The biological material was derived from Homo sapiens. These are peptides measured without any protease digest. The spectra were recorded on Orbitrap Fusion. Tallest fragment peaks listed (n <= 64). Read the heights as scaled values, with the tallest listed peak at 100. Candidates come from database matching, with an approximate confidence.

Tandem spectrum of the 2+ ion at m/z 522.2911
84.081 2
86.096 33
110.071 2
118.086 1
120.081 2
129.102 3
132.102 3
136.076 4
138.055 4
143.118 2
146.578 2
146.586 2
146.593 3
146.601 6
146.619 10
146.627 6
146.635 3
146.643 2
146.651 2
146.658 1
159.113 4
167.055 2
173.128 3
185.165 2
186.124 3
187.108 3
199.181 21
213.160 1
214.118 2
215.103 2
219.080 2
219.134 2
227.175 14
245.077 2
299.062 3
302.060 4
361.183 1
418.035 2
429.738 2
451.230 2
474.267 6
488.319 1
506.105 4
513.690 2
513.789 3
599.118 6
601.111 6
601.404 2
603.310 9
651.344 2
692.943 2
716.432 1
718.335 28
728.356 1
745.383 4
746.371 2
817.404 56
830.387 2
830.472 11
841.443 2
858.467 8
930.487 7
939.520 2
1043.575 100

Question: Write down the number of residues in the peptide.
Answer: The peptide has 9 residues.

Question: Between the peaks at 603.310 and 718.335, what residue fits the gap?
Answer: Gap: 115.025 | Match: aspartate (D) | Residue mass: 115.027

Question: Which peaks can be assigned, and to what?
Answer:
imm. L/I 86.096
int LV-CO 185.165
int VD-CO 187.108
a2 199.181
int LV 213.160
int VD 215.103
b2 227.175
int DE 245.077
y3 361.183
y4 474.267
y5 603.310
y6 718.335
y7 817.404
y8 930.487
precursor 1043.575

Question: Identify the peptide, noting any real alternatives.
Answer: {"LLVDELRDA": "99%"}
Looks chimeric with: NVNDLLTRV (2+, m/z 522.30): y1 118.086, b2 214.118, y4 488.319, y5 601.404, y6 716.432, y7 830.472